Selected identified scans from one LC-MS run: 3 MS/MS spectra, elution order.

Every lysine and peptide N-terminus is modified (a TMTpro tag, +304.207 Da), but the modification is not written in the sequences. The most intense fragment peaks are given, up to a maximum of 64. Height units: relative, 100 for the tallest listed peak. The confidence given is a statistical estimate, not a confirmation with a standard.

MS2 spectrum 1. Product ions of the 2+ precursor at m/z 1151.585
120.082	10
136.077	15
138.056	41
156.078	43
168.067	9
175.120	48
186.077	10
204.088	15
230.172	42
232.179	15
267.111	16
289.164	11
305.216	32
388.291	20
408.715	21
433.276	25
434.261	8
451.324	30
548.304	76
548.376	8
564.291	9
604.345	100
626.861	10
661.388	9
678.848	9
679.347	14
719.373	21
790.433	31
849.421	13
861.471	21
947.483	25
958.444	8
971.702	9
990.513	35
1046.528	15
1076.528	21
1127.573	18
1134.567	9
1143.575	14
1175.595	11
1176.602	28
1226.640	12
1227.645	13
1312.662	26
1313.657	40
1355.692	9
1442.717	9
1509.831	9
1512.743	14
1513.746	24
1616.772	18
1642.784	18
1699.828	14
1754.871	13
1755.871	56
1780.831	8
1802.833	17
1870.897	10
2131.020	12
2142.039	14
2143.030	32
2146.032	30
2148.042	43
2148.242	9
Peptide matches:
  QDLEAEHVEVEDTTLNR, 0.99
Modified residues: only the fixed ones | Theoretical neutral mass: 2301.1409 Da | Bonds covered: 13 of 16 | Stretches of unproven order: V10-E11, T13-L15
What each peak is: y5 = 604.345, b2 = 548.304, y1 = 175.120, y11 13C = 1313.657, b6 = 990.513, cleaved tag = 305.216, b4 = 790.433, y11 = 1312.662, b1 = 433.276, y8 = 947.483, y13 13C = 1513.746, b5 = 861.471, y9 = 1076.528, y6 = 719.373, b7 = 1127.573, y13 = 1512.743, b8 13C = 1227.645, y15 = 1754.871, b8 = 1226.640, y10 = 1175.595, y2 = 289.164, b3 = 661.388, b9 = 1355.692

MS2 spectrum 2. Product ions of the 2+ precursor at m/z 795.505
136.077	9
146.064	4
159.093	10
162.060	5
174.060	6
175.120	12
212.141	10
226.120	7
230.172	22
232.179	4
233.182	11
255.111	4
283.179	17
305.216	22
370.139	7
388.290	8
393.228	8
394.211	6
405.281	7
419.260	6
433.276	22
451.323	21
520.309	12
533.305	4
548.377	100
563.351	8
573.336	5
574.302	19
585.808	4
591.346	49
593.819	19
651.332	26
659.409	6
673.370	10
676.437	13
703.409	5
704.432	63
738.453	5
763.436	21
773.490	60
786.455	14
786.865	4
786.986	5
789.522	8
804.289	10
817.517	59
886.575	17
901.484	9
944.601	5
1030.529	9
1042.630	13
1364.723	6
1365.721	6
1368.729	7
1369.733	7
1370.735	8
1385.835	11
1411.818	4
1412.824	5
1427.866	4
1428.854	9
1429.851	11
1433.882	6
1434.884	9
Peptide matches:
  QSAILPQPK, 0.99
Modified residues: only the fixed ones | Theoretical neutral mass: 1588.9798 Da | Bonds covered: 8 of 8 | Stretches of unproven order: none
What each peak is: y2 = 548.377, b4 = 704.432, y4 = 773.490, b5 = 817.517, b3 = 591.346, b1 = 433.276, cleaved tag = 305.216, y1 = 451.323, y5 = 886.575, y3 = 676.437, b7 = 1042.630, b2 = 520.309, a5 = 789.522, a3 = 563.351, a1 = 405.281, int(PQ) = 226.120, y3-NH3 = 659.409, parent-NH3²⁺ = 786.986, b3-H2O = 573.336

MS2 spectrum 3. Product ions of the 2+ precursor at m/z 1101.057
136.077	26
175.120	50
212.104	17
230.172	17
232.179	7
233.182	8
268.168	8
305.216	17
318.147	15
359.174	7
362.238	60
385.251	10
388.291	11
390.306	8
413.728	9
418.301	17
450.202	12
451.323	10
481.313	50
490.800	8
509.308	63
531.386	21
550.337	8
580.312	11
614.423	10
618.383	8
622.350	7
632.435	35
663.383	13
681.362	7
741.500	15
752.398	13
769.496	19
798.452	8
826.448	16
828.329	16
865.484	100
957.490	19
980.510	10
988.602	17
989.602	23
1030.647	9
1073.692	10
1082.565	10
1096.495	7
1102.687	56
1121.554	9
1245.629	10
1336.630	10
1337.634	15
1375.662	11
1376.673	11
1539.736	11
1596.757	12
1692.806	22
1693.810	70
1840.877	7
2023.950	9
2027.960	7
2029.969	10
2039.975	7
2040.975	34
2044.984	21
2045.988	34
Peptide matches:
  GFPGYMYTDLATIYER, 0.99
Modified residues: only the fixed ones | Theoretical neutral mass: 2200.0835 Da | Bonds covered: 11 of 15 | Stretches of unproven order: P3-G4, Y7-T8, I13-E15
What each peak is: y7 = 865.484, b2 = 509.308, b1 = 362.238, a2 = 481.313, y1 = 175.120, imm Y = 136.077, y14 = 1692.806, b6 = 957.490, cleaved tag = 305.216, b5 = 826.448, b9 13C = 1337.634, int(PGY) = 318.147, b4 = 663.383, y6 = 752.398, y3-NH3 = 450.202, y4 = 580.312, y11 13C = 1376.673, y11 = 1375.662, y8 = 980.510, b9 = 1336.630, a5 = 798.452, y5 = 681.362

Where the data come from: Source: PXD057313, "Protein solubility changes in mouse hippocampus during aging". In terms of species, the sample is from Mus musculus. Recorded for this sample: run type: fraction series; material: hippocampus; fraction: 8. Proteins were subjected to digestion with trypsin. Instrument: Orbitrap Exploris 480 (fragmentation by HCD).